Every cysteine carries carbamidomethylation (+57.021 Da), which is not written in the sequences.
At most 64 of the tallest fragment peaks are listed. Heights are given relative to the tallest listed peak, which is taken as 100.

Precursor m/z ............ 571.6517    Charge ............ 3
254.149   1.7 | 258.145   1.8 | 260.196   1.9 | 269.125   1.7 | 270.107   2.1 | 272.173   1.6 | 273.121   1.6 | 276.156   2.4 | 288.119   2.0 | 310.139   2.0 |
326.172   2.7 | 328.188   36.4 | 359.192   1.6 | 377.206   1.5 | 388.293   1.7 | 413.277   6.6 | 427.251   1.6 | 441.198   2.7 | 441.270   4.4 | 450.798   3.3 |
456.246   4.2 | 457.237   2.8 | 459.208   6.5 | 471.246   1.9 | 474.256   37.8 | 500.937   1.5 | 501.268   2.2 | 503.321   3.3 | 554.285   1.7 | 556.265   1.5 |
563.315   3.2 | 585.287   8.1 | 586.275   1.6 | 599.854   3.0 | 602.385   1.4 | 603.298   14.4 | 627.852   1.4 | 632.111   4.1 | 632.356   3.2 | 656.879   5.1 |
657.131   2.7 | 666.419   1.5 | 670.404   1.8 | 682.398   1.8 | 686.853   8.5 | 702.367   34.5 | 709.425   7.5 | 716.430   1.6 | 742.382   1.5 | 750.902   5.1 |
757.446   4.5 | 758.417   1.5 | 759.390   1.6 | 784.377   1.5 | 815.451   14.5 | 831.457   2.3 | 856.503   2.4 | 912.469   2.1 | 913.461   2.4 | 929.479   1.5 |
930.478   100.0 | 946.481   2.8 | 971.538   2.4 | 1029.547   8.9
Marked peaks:
260.196 y2 +LK
388.293 y3 +K
503.321 y4 +D
602.385 y5 +V
716.430 y6 +N
831.457 y7 +D
946.481 y8 +D
686.853 y12 2+
750.902 y13 2+ +K
500.937 y13 3+
666.419 b6
742.382 y13-NH3 2+
501.268 y13 3+ 13C
Plausible peptides: {"LVKPDLTDDNVDKLK": 0.90}
Precursor error: -1.4 ppm
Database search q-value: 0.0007
Protein's organism: Myxococcus xanthus
Specificity: one end was not made by the enzyme

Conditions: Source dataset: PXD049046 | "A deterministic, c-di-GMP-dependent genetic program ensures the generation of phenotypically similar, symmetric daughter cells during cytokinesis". The sample was obtained from Myxococcus xanthus. Experimental condition: material: cells; treatment: biotin 100 µM and cephalexin 35 µg/ml; time: 4 h; medium: 1% CTT liquid medium; extract: streptavidin enrichment of biotinylated proteins, on-bead tryptic digest. The digest was prepared with trypsin. Instrument = Orbitrap Exploris 480; fragmentation = HCD.